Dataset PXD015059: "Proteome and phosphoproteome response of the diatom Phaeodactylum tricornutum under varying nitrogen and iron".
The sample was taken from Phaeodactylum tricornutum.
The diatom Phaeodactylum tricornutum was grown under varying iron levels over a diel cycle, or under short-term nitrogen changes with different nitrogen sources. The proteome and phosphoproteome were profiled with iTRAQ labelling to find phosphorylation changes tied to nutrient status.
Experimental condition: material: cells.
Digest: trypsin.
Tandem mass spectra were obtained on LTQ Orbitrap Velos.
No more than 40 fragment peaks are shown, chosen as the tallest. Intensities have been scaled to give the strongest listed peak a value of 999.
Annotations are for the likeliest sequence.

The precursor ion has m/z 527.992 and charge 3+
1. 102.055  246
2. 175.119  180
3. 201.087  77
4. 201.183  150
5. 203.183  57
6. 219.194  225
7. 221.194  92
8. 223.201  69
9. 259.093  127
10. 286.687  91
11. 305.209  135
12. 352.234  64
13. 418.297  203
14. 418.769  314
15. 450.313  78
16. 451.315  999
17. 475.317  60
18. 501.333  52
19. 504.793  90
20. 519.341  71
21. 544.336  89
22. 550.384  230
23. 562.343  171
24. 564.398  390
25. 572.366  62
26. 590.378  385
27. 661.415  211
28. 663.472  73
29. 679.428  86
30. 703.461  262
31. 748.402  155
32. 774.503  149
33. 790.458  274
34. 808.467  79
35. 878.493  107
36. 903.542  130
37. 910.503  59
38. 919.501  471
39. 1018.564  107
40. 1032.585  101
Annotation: 451.315 is y1 | 919.501 is b6 | 564.398 is y2 | 790.458 is b5 | 102.055 is immonium E | 661.415 is b4 | 418.297 is b1 | 562.343 is b3 | 774.503 is y4-H2O | 305.209 is tag ion | 903.542 is y5-H2O | 259.093 is internal EE | 1018.564 is b7 | 544.336 is b3-H2O | 663.472 is y3 | 475.317 is b2
Top hit: [iTRAQ8plex]-LGSVEEVLK[iTRAQ8plex]
Match probability: 99%
Mods: an iTRAQ 8-plex tag on the N-terminus and an iTRAQ 8-plex tag on K9
Explained intensity: 55%
Bonds covered: 8 of 8
Protein match: Uncharacterized protein (PHATR_25739, B5Y523)
Position in protein: 247-255
Taxon: Phaeodactylum tricornutum
Neutral mass: 1580.954 Da
Stretches of unproven order: none